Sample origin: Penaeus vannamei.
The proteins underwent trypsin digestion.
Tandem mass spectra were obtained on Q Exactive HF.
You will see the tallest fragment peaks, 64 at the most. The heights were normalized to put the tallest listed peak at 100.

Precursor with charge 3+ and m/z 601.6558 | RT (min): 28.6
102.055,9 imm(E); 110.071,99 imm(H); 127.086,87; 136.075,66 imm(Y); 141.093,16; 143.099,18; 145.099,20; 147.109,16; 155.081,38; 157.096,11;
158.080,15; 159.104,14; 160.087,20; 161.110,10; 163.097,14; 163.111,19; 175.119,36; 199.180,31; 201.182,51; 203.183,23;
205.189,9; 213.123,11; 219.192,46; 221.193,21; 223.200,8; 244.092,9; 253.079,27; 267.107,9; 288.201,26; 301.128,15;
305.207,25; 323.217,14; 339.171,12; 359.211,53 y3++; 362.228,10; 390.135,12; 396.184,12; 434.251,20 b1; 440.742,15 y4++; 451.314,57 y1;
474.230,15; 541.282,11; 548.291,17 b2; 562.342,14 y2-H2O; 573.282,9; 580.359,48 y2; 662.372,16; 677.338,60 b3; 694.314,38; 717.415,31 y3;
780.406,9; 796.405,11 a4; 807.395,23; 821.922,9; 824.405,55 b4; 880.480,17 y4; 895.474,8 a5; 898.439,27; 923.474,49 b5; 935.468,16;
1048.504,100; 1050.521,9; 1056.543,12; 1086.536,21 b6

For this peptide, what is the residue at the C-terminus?
Lysine, symbol K.

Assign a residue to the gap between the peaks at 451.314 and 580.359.
Taking the difference yields 129.045, in agreement with glutamate (E), residue mass 129.043.

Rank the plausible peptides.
{"[iTRAQ8plex]-ENEFVYHEK[iTRAQ8plex]": "99%"}